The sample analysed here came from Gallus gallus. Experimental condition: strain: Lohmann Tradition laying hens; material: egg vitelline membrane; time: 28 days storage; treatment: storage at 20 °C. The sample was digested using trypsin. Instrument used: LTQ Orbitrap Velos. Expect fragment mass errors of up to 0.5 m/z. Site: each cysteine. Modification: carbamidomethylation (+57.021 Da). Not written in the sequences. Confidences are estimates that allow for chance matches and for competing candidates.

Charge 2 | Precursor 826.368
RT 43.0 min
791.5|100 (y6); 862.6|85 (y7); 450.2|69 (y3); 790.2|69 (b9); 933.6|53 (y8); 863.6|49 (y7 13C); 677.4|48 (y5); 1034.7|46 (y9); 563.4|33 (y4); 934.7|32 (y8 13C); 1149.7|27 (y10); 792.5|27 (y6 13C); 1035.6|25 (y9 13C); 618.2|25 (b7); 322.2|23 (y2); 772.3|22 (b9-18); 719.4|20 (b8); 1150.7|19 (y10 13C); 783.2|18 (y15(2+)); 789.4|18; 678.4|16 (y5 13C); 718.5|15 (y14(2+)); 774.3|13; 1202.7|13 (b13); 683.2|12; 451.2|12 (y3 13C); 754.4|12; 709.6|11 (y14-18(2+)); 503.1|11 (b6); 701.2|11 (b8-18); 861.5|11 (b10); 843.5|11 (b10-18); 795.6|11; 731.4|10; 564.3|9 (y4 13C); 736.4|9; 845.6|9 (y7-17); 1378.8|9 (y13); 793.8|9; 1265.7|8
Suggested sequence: SQ[Deamidated]GGGDDTAANNIQFR
Reliability: fairly high, 95%
PTMs: deamidation on Q2
Matched intensity: 90%
Residues the ladder does not order: G4-D6, F15-R16